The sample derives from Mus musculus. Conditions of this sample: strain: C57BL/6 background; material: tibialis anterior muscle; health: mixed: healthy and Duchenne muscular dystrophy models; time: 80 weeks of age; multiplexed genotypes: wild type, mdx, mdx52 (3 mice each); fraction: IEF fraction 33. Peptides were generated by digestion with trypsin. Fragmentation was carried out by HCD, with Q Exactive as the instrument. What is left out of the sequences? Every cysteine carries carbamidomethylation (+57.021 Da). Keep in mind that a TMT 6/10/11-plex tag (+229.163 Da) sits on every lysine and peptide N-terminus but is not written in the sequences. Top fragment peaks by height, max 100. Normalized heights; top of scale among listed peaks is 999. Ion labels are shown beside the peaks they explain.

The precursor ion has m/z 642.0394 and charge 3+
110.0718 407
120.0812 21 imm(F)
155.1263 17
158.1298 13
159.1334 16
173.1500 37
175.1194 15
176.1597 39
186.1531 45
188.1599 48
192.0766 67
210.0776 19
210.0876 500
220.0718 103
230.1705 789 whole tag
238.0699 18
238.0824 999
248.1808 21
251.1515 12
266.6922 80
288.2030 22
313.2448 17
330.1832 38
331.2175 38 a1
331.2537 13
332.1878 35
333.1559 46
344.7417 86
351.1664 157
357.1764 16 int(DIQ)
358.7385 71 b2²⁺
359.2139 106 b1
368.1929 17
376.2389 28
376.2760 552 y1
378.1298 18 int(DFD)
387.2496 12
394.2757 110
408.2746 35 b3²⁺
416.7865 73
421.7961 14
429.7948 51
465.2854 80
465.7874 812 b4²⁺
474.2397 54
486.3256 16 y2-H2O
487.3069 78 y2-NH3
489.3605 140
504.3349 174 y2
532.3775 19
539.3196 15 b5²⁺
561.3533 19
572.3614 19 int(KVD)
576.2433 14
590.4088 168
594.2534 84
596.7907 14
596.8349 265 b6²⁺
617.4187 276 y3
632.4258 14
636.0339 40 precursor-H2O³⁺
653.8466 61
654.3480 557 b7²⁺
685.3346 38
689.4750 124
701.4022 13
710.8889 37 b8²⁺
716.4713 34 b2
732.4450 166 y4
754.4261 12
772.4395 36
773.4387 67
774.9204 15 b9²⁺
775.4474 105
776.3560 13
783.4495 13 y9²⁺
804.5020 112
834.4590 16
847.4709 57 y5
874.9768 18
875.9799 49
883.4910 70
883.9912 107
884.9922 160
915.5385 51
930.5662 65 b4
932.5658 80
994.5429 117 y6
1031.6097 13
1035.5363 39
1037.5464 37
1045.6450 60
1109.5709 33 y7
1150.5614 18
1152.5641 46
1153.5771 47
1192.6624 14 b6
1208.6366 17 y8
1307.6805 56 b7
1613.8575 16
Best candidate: EKVDFDDIQK (secure, 99%)
Modified residues: only the fixed ones | Formula: C78[13C]12H145N16[15N]3O26 | Calculated mass: 1923.0922 Da | Precursor mass error: +2.2 ppm | Matched intensity: 47% | Bond coverage: 9 of 9 | Source protein: Troponin T, fast skeletal muscle (Tnnt3, Q9QZ47) | Location: 66-75 | Protein's organism: Mus musculus